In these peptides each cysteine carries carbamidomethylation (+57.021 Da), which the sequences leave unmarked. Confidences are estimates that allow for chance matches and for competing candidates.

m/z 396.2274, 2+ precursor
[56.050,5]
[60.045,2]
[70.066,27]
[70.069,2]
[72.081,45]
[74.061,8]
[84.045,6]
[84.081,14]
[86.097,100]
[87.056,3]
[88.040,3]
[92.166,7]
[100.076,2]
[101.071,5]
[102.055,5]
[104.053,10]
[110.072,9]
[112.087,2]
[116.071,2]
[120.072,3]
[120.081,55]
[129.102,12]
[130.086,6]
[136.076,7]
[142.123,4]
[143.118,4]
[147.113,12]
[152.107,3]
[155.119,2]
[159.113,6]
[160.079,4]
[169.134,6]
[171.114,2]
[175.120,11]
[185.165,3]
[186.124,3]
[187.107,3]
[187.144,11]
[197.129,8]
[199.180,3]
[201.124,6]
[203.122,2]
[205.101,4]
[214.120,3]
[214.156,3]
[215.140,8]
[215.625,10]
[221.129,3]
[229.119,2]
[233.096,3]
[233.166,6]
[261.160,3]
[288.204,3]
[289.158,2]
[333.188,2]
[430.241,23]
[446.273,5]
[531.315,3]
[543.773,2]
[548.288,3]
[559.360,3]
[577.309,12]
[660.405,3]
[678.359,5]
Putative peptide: LTFPTGR (near certain)
Modified residues: none
Molecular formula: C36H58N10O10
Calculated mass: 790.4337 Da
Mass error: +8.2 ppm
Cleavages seen: 5 of 6
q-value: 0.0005
Protein: Putative phospholipase B-like 2 (Plbd2, Q3TCN2)
Taxon: Mus musculus
Observed mass: 790.440 Da
Order not fixed by the main ion series: T5-G6
Peak labels: immonium P at 70.066, immonium T at 74.061, immonium L/I at 86.097, immonium R-NH3 at 112.087, immonium F at 120.081, y1 at 175.120, a2 at 187.144, b2-H2O at 197.129, b2 at 215.140, y4 2+ at 215.625, y5 2+ at 289.158, y3 at 333.188, y4 at 430.241, y5 at 577.309, y6 at 678.359

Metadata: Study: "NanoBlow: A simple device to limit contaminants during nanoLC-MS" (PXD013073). Source organism: Mus musculus. The study tests a simple gas-curtain device (NanoBlow) that keeps contaminant ions out of the mass spectrometer inlet during nanoLC-MS. A mouse brain tryptic digest was injected repeatedly at two peptide loads to follow contaminant build-up and peptide identifications over many injections. The sample: material: brain tryptic digest; dose: 100 ng peptide injected. Proteins were subjected to digestion with trypsin. Fragmentation: HCD; instrument: Q Exactive.